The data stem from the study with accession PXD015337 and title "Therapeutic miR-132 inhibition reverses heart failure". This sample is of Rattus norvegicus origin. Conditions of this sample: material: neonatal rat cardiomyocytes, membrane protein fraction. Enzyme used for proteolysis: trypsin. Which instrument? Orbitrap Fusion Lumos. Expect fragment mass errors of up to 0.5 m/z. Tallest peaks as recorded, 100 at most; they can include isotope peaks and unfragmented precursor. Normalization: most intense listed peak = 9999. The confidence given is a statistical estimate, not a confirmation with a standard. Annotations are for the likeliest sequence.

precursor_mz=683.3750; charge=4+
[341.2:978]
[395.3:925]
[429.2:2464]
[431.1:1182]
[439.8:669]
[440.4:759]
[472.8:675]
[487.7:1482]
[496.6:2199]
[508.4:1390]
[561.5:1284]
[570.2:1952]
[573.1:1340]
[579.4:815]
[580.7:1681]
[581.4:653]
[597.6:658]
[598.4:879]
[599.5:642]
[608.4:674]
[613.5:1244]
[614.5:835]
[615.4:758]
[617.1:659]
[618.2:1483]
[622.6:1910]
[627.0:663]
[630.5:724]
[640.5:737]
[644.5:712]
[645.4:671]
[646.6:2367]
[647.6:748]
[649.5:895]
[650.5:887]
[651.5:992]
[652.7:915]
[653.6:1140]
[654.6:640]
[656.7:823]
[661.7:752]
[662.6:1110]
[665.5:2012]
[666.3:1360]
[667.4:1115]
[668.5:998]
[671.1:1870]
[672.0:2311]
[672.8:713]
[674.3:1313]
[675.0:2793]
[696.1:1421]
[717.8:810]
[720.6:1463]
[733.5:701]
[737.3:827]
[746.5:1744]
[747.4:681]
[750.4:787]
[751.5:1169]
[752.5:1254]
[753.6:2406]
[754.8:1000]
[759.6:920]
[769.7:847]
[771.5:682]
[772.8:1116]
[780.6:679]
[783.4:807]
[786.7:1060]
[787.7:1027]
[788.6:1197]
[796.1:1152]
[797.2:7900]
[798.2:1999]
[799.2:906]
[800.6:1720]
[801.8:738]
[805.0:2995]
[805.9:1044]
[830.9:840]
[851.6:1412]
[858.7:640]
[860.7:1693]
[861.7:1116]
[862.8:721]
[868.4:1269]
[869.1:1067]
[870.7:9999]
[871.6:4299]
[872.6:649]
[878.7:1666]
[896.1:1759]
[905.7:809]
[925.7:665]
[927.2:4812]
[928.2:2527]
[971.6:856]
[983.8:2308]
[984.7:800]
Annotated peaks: 696.1: y11^2+ | 753.6: y12^2+ +D | 797.2: y13^2+ +S | 870.7: y14^2+ +F | 927.2: y15^2+ +L | 983.8: y16^2+ +L | 439.8: b8^2+ | 613.5: b11^2+ +LFS | 671.1: b12^2+ +D | 720.6: b13^2+ or b19^3+
Candidates, best first:
#1 KLKPNPSLLFSDVYQEMPAQLRR, 99%
Calculated mass: 2729.4687 Da
Cleavages seen: 6 of 22
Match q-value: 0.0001
Taxon: Rattus norvegicus
Precursor neutral mass: 2729.471 Da
Residues whose order the peaks leave open: K1-S7, V13-R23